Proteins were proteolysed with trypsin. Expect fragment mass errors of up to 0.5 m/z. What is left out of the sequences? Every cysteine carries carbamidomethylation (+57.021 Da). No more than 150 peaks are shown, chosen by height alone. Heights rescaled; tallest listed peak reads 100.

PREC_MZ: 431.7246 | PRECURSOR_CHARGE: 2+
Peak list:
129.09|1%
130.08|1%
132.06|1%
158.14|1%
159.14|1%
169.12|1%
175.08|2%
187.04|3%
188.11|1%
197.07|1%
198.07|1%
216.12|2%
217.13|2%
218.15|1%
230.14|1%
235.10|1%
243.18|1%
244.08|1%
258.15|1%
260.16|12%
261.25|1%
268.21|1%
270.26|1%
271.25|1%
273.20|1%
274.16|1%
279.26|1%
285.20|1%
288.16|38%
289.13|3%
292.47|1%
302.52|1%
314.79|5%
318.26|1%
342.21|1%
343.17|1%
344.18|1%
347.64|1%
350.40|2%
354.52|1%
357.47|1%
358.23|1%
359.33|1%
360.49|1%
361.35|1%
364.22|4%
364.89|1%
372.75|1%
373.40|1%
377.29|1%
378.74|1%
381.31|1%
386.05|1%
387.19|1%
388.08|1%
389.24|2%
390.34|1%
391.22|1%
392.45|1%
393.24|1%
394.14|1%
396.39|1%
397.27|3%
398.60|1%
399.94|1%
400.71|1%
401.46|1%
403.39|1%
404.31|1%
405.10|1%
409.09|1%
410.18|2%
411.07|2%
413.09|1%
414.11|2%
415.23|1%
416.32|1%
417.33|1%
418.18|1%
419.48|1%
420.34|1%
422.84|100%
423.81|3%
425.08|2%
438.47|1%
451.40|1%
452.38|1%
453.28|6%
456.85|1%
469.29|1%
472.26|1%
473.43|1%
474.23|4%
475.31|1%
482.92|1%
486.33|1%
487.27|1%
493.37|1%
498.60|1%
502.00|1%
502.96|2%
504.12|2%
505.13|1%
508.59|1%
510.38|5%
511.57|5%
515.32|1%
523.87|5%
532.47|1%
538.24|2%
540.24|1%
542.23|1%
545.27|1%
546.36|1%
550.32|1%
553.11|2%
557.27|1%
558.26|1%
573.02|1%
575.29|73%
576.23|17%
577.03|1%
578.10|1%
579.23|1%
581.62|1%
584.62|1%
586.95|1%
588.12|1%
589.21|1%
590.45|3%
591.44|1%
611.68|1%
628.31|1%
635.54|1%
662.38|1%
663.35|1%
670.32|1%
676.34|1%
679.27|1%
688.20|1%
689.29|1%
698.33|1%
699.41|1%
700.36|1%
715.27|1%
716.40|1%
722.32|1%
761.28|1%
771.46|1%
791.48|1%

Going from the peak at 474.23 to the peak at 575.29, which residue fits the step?
They sit 101.06 apart, and that matches threonine (T) (residue mass 101.05).

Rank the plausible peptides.
TWTDAIR (almost certain)

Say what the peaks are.
m/z 175.08: y1
m/z 260.16: a2
m/z 288.16: y2 or b2
m/z 389.24: b3
m/z 390.34: b3 isotope
m/z 422.84: precursor-H2O^2+
m/z 474.23: y4
m/z 475.31: y4 isotope
m/z 575.29: y5
m/z 576.23: y5 isotope

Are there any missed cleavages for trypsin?
No missed cleavages.

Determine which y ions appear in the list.
y1, y4 and y5.

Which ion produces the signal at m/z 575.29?
m/z 575.29 corresponds to y5, i.e. the last 5 residues (TDAIR), charge 1+.